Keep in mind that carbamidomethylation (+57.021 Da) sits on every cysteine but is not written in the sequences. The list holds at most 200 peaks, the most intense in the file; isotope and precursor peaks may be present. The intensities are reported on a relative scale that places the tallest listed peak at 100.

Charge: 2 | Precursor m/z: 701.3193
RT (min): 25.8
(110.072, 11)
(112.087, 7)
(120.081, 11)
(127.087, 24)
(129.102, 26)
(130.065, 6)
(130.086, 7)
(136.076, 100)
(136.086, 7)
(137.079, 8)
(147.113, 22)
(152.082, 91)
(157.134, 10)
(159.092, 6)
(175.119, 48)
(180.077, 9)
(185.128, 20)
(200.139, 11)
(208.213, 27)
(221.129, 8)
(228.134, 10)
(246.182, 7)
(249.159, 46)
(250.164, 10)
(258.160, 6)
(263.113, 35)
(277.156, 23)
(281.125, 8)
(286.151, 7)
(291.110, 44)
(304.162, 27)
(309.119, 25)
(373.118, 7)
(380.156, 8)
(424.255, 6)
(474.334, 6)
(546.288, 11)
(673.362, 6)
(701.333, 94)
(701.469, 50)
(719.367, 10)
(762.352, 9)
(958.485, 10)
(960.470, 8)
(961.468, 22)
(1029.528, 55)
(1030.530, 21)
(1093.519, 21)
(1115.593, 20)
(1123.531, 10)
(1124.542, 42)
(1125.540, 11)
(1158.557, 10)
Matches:
1. [+42.0106]-HEAM[+15.9949]ITDLEER, 90%
Formula: C57H92N16O23S
Explained intensity: 29%
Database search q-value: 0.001
Measured neutral mass: 1400.624 Da
Stretches of unproven order: M4-D7, L8-E9
Matched peaks:
175.12: y1
304.16: y2
546.29: y4
1093.52: y9
180.08: b1
309.12: b2
380.16: b3
286.15: y2-H2O
958.49: y8-CH4SO
1158.56: y10-CH4SO
291.11: b2-H2O
152.08: a1
281.13: a2
110.07: immonium H
112.09: immonium R-NH3

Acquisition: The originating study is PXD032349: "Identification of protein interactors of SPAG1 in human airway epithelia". The sample was taken from Homo sapiens. Protein cleavage by trypsin. MS instrument: Q Exactive HF | fragmentation: HCD.